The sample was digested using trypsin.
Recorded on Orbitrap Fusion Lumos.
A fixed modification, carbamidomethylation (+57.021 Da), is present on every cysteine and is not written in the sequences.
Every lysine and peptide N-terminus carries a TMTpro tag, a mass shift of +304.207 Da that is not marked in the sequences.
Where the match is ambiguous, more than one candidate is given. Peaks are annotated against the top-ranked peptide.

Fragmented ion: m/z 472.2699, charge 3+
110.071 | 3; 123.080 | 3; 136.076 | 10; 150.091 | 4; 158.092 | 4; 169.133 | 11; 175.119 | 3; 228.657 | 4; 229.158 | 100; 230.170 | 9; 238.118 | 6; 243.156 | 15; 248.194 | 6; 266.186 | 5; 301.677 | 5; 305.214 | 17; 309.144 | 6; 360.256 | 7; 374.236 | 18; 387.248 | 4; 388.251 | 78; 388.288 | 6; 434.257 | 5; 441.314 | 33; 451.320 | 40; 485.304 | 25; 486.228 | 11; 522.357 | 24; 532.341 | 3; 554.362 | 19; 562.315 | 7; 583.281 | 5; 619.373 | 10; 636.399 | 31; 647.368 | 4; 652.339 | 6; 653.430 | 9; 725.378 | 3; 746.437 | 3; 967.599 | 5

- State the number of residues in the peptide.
  7 amino acid residues.

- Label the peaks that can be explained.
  {"y1 +K": 451.320, "y2 +A": 522.357, "y3 +N": 636.399, "b1 +T(+79.97)": 486.228, "b2 +P": 583.281, "y3-NH3": 619.373, "b2-H3PO4": 485.304, "a3": 652.339, "intact tag": 305.214}

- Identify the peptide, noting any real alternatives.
  T(+79.97)PPVNAK (0.99)

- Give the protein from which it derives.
  Capping protein-inhibiting regulator of actin dynamics (Cracd, Q5PR69), residues 783 to 789 (not unique: other genes encoding it, 1).